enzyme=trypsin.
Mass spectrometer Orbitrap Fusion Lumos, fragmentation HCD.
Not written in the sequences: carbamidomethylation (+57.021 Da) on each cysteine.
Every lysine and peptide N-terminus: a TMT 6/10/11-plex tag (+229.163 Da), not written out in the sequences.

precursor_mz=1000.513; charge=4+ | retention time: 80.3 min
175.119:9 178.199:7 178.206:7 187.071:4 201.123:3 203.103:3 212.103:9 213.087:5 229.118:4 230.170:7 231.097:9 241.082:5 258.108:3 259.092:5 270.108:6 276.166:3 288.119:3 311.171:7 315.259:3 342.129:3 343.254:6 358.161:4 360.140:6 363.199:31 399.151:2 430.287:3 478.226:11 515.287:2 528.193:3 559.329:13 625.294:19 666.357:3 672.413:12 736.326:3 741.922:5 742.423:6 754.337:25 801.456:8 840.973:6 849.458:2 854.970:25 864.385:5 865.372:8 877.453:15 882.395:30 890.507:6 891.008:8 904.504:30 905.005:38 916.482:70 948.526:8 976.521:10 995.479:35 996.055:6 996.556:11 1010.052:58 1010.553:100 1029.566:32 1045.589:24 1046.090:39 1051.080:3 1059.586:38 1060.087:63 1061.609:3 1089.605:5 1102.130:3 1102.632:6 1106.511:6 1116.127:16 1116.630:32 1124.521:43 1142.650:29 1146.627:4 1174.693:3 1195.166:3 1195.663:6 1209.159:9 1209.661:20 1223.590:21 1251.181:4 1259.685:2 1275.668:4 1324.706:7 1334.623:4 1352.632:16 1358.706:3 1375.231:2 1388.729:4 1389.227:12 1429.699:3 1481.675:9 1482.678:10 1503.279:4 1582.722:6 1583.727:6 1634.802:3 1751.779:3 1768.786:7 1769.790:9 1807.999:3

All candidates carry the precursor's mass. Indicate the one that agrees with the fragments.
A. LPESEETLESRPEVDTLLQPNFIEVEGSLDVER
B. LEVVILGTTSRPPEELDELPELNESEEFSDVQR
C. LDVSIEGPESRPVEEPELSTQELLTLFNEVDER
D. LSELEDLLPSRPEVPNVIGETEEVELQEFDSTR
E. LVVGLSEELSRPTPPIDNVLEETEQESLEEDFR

D, sequence LSELEDLLPSRPEVPNVIGETEEVELQEFDSTR.

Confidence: confident, 99%
What each peak is: 175.119 (y1), 187.071 (GE internal), 201.123 (DL-CO internal), 203.103 (ET-CO internal), 212.103 (PN internal), 213.087 (ET-H2O internal), 229.118 (DL internal), 230.170 (tag ion), 231.097 (ET internal), 241.082 (EE-H2O internal), 258.108 (QE internal), 259.092 (EE internal), 270.108 (GET-H2O internal), 276.166 (y2), 288.119 (GET internal), 311.171 (VPN internal), 315.259 (a1), 342.129 (ETE-H2O internal), 343.254 (b1), 358.161 (LED internal), 360.140 (ETE internal), 363.199 (y3), 430.287 (b2), 478.226 (y4), 559.329 (b3), 625.294 (y5), 666.357 (PSRPEV internal), 672.413 (b4), 736.326 (y6-H2O), 741.922 (b11++), 742.423 (b11++ isotope), 754.337 (y6), 801.456 (b5), 854.970 (b13++), 864.385 (y7-H2O), 865.372 (y7-NH3), 882.395 (y7), 904.504 (b14++), 905.005 (b14++ isotope), 916.482 (b6), 995.479 (y8), 1010.052 (b16++), 1010.553 (b16++ isotope), 1029.566 (b7), 1051.080 (b17-NH3++), 1059.586 (b17++), 1060.087 (b17++ isotope), 1106.511 (y9-H2O), 1116.127 (b18++), 1116.630 (b18++ isotope), 1124.521 (y9), 1142.650 (b8), 1209.159 (b20++), 1209.661 (b20++ isotope), 1223.590 (y10), 1251.181 (b21-NH3++), 1259.685 (b21++), 1334.623 (y11-H2O), 1352.632 (y11), 1388.729 (b23++), 1389.227 (b23++ isotope), 1481.675 (y12), 1482.678 (y12 isotope), 1582.722 (y13), 1583.727 (y13 isotope), 1768.786 (y15), 1769.790 (y15 isotope), 1807.999 (b14)